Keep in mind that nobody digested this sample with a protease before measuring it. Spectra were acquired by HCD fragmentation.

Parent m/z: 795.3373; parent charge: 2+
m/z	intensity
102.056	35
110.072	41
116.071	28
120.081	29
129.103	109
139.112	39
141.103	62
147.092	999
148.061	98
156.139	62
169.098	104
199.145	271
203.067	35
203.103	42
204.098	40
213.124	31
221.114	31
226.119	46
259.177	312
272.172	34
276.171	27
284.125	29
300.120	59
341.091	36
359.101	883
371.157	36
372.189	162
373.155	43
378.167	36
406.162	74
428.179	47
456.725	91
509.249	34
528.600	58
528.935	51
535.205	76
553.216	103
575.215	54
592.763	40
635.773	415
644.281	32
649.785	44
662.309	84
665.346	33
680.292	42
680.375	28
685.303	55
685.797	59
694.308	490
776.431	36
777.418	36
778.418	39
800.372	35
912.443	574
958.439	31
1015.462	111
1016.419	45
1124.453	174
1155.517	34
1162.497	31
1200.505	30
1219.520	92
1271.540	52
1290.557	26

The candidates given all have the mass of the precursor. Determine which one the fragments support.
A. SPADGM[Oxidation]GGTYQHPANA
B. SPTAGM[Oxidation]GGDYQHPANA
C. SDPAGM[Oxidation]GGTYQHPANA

Answer: C

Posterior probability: 90%
Ion assignments:
- 694.308: y(14)++
- 372.189: y(4)
- 1015.462: y(10)
- 1219.520: y(12)
- 662.309: y(14)-CH4SO++
- 685.797: y(14)-NH3++
- 300.120: b(3)
- 685.303: y(14)-H2O++
- 575.215: b(6)
- 428.179: b(5)
- 226.119: PAG internal
- 373.155: PAGM[Oxidation] internal
- 110.072: imm H
- 204.098: y(2)
- 371.157: b(4)
- 800.372: y(7)
- 203.067: b(2)
- 509.249: y(5)
- 1155.517: y(12)-CH4SO
- 1162.497: y(11)
- 958.439: y(9)
- 284.125: DPA internal
- 1290.557: y(13)